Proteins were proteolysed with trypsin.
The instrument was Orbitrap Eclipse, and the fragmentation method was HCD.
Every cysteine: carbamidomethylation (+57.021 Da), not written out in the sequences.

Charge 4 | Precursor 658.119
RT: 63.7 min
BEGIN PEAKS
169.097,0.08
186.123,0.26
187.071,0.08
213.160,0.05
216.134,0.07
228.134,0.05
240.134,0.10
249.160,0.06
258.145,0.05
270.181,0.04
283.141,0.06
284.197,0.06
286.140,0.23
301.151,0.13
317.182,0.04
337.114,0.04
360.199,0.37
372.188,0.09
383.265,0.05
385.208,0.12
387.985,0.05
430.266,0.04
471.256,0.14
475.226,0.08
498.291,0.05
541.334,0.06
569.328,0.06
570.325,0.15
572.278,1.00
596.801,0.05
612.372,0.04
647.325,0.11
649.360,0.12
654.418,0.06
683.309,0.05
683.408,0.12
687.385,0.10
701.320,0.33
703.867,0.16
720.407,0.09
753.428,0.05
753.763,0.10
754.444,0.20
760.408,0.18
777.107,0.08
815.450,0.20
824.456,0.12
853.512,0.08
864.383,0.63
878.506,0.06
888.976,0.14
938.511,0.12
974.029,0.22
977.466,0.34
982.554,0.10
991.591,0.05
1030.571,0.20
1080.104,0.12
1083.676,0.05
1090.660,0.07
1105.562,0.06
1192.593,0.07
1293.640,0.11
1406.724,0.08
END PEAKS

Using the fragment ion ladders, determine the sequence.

The neutral mass of the precursor (m/z 658.119, 4+) is 2628.447 Da.

y ladder (C-terminus first), start = water + proton (19.018):
y? 360.199: +341.181 = unidentified residues
y? 475.226: +115.027 = D
y? 572.278: +97.052 = P
y? 701.320: +129.042 = E
y? 864.383: +163.063 = Y
y? 977.466: +113.083 = L/I
y? 1105.562: +128.096 = K
y? 1192.593: +87.031 = S
y? 1293.640: +101.047 = T
y? 1406.724: +113.084 = L/I
Last y -> MH+ (whole peptide): 1222.73 = unidentified residues

b-ion ladder, read starting at the N-terminus, from a single proton (1.007):
b2 186.123: +185.116 = a gap that could be G + K
b3 301.151: +115.028 = D
b4 372.188: +71.037 = A
b5 471.256: +99.068 = V
b6 570.325: +99.069 = V
b7 683.408: +113.083 = L/I
b8 754.444: +71.036 = A
b9 853.512: +99.068 = V
b10 982.554: +129.042 = E

The complement of y 1406.724 lies 241.18 from b 982.554: a gap that could be K + L/I

These singly charged ions give only part of the sequence: [gap 185.116]DAVVLAVE[gap 241.18]LTSKLYEPD[gap 341.181]. Each L may be isoleucine.

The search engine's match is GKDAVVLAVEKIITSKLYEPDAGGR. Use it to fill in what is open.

GK weighs 185.116, for the gap of 185.116.
KI weighs 241.179, for the gap of 241.18.
AGGR weighs 341.181, for the gap of 341.181.
Its calculated mass is 2628.449 Da, and the precursor gives 2628.447.

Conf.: near certain, 99%
Peaks accounted for:
m/z 169.097: b2-NH3
m/z 186.123: b2
m/z 187.071: int(DA)
m/z 213.160: int(VL)
m/z 216.134: int(SK)
m/z 240.134: int(EK-H2O)
m/z 258.145: int(EK)
m/z 270.181: int(AVV)
m/z 283.141: b3-H2O
m/z 284.197: int(VLA)
m/z 286.140: int(DAV)
m/z 301.151: b3
m/z 317.182: int(TSK)
m/z 360.199: y4
m/z 372.188: b4
m/z 383.265: int(AVVL)
m/z 385.208: int(DAVV)
m/z 430.266: int(ITSK)
m/z 471.256: b5
m/z 475.226: y5
m/z 570.325: b6
m/z 572.278: y6
m/z 596.801: y11^2+
m/z 612.372: b12^2+
m/z 647.325: y12^2+
m/z 683.309: y7-H2O
m/z 683.408: b7
m/z 687.385: y19^3+
m/z 701.320: y7
m/z 703.867: y13^2+
m/z 720.407: y20^3+
m/z 753.428: y21^3+
m/z 753.763: y21^3+ iso1
m/z 754.444: b8
m/z 760.408: y14^2+
m/z 777.107: y22^3+
m/z 815.450: y23^3+
m/z 824.456: y15^2+
m/z 853.512: b9
m/z 864.383: y8
m/z 888.976: y16^2+
m/z 938.511: y17^2+
m/z 974.029: y18^2+
m/z 977.466: y9
m/z 982.554: b10
m/z 1030.571: y19^2+
m/z 1080.104: y20^2+
m/z 1105.562: y10
m/z 1192.593: y11
m/z 1293.640: y12
m/z 1406.724: y13